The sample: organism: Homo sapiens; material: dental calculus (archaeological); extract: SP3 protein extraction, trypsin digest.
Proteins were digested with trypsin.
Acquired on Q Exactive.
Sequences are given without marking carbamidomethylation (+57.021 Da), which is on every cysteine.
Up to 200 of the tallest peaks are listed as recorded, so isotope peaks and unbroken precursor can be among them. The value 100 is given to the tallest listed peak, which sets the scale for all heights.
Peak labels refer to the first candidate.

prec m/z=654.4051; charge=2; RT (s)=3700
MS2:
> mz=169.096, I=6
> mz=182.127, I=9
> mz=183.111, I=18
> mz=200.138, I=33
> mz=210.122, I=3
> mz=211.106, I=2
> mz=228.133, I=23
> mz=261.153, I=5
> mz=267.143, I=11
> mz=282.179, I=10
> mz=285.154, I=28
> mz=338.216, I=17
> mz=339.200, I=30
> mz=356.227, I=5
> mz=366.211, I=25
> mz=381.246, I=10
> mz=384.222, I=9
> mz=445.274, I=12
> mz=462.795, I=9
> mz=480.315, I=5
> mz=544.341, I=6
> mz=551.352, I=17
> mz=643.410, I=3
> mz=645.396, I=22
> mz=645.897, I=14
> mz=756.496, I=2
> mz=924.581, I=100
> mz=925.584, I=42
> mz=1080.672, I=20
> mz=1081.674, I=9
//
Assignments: 169.096: internal PA, 200.138: a2, 210.122: b2-H2O, 211.106: b2-NH3, 228.133: b2, 261.153: y2, 267.143: b3-H2O, 282.179: internal PAI, 285.154: b3, 356.227: y3-H2O, 366.211: b4-H2O, 381.246: internal VPAI, 384.222: b4, 445.274: y4, 462.795: y9++, 480.315: internal PAIVV, 544.341: y5, 551.352: internal PAIVVA, 643.410: y6, 645.396: parent-H2O++, 645.897: parent-H2O++ M+1, 756.496: y7, 924.581: y9, 925.584: y9 M+1, 1080.672: y11, 1081.674: y11 M+1
Possible identities:
- QVGVPAIVVALNK (prob. 99%)
Modifications: none
Calculated monoisotopic mass: 1306.7973 Da
Error: -1.2 ppm
Observed mass: 1306.796 Da
Order taken from the database: Q1-V2, P5-A6, A10-L11, N12-K13